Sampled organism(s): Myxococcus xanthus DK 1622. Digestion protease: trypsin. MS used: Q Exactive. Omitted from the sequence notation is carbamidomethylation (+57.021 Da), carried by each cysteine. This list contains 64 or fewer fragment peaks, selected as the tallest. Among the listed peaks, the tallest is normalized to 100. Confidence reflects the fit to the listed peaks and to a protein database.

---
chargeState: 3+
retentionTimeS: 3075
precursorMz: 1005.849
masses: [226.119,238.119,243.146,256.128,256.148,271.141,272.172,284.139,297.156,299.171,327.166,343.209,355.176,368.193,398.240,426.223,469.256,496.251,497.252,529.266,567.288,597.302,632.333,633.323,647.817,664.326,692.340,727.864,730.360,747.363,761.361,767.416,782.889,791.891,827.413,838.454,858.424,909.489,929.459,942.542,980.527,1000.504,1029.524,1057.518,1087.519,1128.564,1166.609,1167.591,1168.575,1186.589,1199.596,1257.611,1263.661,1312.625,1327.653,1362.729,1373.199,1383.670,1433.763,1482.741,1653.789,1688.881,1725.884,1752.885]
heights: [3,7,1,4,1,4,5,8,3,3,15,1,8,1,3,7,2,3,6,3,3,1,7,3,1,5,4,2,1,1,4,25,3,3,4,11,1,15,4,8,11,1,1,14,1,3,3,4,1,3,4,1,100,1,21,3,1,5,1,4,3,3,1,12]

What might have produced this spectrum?
AAQPGAAPHQAGAAQPSAAVPWAAAPQQAAPR
Estimated confidence: 99%

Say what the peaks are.
int. QP (226.119), int. PSA-H2O (238.119), a3 (243.146), int. PSA (256.128), b3 (271.141), y2 (272.172), int. PW (284.139), int. AQP (297.156), int. PSAA (327.166), y3 (343.209), int. PWA (355.176), b4 (368.193), b6 (496.251), int. PWAAA (497.252), b12^2 (529.266), b7 (567.288), y12^2 (632.333), b15^2 (664.326), b17-H2O^2 (747.363), y7 (767.416), b18-H2O^2 (782.889), b18^2 (791.891), b19^2 (827.413), y8 (838.454), y9 (909.489), b10 (929.459), y10 (980.527), b11 (1000.504), a12 (1029.524), b12 (1057.518), b13 (1128.564), y11 (1166.609), y24-H2O^2 (1167.591), b14 (1199.596), y12 (1263.661), b15 (1327.653), y13 (1362.729), y29^2 (1373.199), y14 (1433.763), y17 (1688.881), b20 (1752.885)

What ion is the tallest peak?
The identity of the m/z 1263.661 peak is y12: the last 12 residues (PWAAAPQQAAPR), charge 1+.

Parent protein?
RDD domain-containing protein (MXAN_1131, Q1DD82), residues 124 to 155.

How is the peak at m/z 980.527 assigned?
The identity of the m/z 980.527 peak is y10: the last 10 residues (AAAPQQAAPR), charge 1+.

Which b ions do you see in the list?
b3, b4, b6, b7, b10, b11, b12, b13, b14, b15, b18, b19 and b20.